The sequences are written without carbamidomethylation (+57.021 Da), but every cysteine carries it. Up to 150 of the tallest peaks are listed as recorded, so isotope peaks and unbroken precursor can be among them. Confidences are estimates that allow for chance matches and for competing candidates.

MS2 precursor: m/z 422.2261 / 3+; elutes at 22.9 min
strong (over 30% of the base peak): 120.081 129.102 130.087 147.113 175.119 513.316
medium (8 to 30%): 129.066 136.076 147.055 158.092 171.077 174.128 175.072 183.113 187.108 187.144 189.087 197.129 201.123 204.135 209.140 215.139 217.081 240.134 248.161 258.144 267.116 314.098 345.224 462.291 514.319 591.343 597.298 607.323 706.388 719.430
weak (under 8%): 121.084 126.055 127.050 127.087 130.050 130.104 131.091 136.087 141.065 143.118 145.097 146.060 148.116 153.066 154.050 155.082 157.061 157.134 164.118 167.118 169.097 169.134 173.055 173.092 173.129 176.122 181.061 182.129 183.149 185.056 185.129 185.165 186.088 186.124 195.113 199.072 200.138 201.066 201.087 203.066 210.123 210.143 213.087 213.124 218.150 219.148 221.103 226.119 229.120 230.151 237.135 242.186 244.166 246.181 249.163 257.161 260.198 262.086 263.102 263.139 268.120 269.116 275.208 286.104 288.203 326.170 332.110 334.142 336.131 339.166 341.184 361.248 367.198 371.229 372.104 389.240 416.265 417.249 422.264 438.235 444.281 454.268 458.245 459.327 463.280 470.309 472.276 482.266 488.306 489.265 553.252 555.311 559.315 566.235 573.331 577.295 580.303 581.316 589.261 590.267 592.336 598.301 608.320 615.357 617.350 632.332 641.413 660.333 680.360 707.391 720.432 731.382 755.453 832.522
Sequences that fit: {"TDSEIKETLTK": 0.99}
Mass error: +0.5 ppm
Cleavages seen: 8 of 10
Taxon: Proteus mirabilis
Residues the ladder does not order: T1-D2, S3-E4
Peak assignments: y1-H2O at 129.102; y1 at 147.113; y1-NH3 at 130.087; a2 at 189.087; b2 at 217.081; y2 at 248.161; y6 at 719.430; internal-DSE-H2O at 314.098; y5 at 591.343; y4 at 462.291; y8-H2O(2+) at 472.276; y5-H2O at 573.331; b2-H2O at 199.072; y6 M+1 at 720.432; internal-DSE at 332.110; y2-H2O at 230.151; y3 at 361.248; y7 at 832.522; y1-H2O M+1 at 130.104; b3-H2O at 286.104; y1 M+1 at 148.116; y4-H2O at 444.281; internal-EIK at 371.229; y2 M+1 at 249.163; y1-NH3 M+1 at 131.091

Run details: The study's record names Candida albicans and Proteus mirabilis HI4320. The study asks why coinfection of enterocytes with Candida albicans and Proteus mirabilis causes more host cell damage than either microbe alone. For proteomics, P. mirabilis was grown in plain cell culture medium (KBM) or in Candida-conditioned KBM (CCM) for 5 h. Bacterial pellets (proteome) and supernatants (secretome) were analysed to compare hemolysin HpmA abundance. Recorded for this sample: strain: HI4320; medium: KBM cell culture medium; treatment: none (unconditioned medium); time: 5 h. Cleaved with trypsin. The instrument in this experiment was Q Exactive HF.